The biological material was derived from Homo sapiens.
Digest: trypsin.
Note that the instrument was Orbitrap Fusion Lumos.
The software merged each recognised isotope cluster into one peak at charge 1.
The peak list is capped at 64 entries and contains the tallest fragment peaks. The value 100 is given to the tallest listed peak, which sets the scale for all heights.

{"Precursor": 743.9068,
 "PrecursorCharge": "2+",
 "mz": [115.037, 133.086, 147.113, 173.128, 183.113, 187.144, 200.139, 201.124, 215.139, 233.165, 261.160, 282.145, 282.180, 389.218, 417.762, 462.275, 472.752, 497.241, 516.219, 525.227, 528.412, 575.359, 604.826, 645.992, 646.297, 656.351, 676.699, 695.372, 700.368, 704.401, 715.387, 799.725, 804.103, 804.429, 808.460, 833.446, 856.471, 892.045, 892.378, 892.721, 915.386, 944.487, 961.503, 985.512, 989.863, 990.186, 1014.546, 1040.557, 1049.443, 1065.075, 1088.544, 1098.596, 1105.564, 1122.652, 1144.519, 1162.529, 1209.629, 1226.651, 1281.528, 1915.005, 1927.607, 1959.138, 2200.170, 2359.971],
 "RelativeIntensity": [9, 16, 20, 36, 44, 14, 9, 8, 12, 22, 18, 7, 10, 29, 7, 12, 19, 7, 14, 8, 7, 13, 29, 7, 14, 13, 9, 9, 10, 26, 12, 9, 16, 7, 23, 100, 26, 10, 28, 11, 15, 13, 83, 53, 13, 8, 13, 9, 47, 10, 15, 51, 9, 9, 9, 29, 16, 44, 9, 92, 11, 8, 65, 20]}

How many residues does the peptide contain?
Residues: 12.

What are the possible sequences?
  FLQLESLQELMK[Label:13C(6)15N(2)] (confident, 99%)

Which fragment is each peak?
{"a2": 233.165, "b2": 261.160, "b3": 389.218, "y10-H2O++": 604.826, "y5": 656.351, "b6-H2O": 700.368, "y7": 856.471, "y8": 985.512, "y9": 1098.596, "y10-NH3": 1209.629, "y10": 1226.651}

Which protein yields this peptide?
Golgi-specific brefeldin A-resistance guanine nucleotide exchange factor 1 (GBF1, Q92538), residues 1126 to 1137.

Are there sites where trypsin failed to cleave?
Zero.

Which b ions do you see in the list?
b2 and b3.

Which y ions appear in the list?
y5, y7, y8, y9 and y10.